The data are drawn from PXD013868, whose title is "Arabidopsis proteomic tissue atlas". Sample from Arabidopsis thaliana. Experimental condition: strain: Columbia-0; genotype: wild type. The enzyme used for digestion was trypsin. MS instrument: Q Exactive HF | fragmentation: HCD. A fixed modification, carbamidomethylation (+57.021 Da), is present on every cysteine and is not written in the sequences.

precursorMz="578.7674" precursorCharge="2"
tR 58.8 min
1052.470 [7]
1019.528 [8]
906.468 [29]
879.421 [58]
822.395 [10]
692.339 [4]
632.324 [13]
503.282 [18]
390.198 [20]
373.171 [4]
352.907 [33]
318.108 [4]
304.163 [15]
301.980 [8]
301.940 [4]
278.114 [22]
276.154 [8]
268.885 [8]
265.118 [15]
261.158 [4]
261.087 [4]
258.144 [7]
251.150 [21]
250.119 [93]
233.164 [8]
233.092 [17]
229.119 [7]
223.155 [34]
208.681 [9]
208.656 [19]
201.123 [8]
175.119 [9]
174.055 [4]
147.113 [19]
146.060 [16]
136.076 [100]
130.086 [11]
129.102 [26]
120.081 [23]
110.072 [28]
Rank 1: NYGW[Trp->Kynurenin]EINEK (confidence 0.90)
PTMs: oxidation to kynurenine on W4
Elemental formula: C51H73N13O18
Precursor error: +0.5 ppm
Share of listed intensity explained: 55%
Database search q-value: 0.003
Annotation:
* 129.102 = y1-H2O+
* 130.086 = y1-NH3+
* 136.076 = Y immonium
* 147.113 = y1+
* 250.119 = a2+
* 258.144 = y2-H2O+
* 261.087 = b2-NH3+
* 276.154 = y2+
* 278.114 = b2+
* 318.108 = b3-NH3+
* 373.171 = y3-NH3+
* 390.198 = y3+
* 503.282 = y4+
* 632.324 = y5+
* 822.395 = y6+
* 879.421 = y7+